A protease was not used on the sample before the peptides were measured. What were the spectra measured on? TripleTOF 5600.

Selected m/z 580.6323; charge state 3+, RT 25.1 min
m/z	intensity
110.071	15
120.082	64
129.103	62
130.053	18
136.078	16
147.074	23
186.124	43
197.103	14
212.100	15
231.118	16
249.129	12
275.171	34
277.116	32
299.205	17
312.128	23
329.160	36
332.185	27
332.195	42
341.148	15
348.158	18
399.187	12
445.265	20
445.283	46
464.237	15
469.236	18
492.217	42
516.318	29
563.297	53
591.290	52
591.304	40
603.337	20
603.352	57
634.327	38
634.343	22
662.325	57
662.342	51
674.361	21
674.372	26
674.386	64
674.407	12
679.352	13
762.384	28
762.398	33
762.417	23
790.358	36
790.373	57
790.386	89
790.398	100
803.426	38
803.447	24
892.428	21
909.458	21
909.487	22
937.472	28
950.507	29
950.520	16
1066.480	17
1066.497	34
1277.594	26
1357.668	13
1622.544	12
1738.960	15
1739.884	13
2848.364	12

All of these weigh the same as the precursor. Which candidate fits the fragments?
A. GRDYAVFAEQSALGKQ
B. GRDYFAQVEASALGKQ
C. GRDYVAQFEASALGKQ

C
Matched b and y ions stand at 9 for A, 13 for B and 17 for C.

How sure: 99%
Fragment ions: [(120.082, "Imm-F"), (130.053, "y1-17"), (136.078, "Imm-Y"), (147.074, "y1"), (186.124, "internal GK"), (197.103, "b2-17"), (249.129, "internal FE-28"), (275.171, "y2"), (277.116, "internal FE"), (299.205, "internal LGK"), (312.128, "b3-17"), (329.160, "b3"), (332.195, "y3"), (348.158, "internal FEA"), (445.283, "y4"), (469.236, "b8^2+"), (492.217, "b4"), (516.318, "y5"), (563.297, "a5"), (591.290, "b5"), (603.352, "y6"), (634.327, "a6"), (662.325, "b6"), (674.386, "y7"), (762.398, "a7"), (790.386, "b7"), (803.426, "y8"), (909.458, "a8"), (937.472, "b8"), (950.507, "y9"), (1066.497, "b9"), (1277.594, "b12-18"), (1739.884, "prec")]